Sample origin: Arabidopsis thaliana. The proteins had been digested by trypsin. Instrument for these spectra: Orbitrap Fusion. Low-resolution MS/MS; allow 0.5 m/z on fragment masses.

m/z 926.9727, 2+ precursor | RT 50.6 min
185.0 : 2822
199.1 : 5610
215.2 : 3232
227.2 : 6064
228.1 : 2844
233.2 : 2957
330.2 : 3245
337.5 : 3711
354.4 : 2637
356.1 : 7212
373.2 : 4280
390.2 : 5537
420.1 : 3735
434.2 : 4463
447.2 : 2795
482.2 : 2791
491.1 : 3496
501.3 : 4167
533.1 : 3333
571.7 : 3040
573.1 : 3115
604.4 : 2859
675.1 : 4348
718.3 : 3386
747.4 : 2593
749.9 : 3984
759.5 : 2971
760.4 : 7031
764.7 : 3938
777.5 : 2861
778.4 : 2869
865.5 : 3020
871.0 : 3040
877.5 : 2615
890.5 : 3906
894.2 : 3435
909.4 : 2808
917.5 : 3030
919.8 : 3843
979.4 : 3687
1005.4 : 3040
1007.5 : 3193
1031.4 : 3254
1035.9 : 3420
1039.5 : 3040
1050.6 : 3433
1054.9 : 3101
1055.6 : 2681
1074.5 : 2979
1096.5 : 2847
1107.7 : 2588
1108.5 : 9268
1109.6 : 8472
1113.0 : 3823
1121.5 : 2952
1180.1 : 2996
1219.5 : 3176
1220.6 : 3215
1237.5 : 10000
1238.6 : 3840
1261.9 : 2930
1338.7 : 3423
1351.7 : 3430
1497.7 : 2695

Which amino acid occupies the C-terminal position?
K, that is, lysine.

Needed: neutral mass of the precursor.
M = (m/z − 1.00728) × 2 = 1851.931 Da.

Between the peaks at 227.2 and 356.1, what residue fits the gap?
Spacing 128.9 -> glutamate (E), residue mass 129.0.

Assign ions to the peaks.
434.2 -> y4; 491.1 -> y5 +G; 604.4 -> y6 +L; 718.3 -> y7 +N; 1007.5 -> y9 +C[+57.0215]E; 1108.5 -> y10 +T; 1237.5 -> y11 +E; 1497.7 -> y13 +FI; 227.2 -> b2 +LL; 356.1 -> b3 +E; 199.1 -> a2; 1238.6 -> y11 isotope

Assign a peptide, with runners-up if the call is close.
LLEFIETC[+57.0215]ENLGTVSK, 0.99

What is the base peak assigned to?
m/z 1237.5 is labelled y11, which refers to the last 11 residues (ETCENLGTVSK), charge 1+.

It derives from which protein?
Uncharacterized protein F17J6.9 (F17J6.9, Q9C6Q0), residues 241 to 256 (shared; other genes: 3).

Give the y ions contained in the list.
y4, y5, y6, y7, y9, y10, y11 and y13.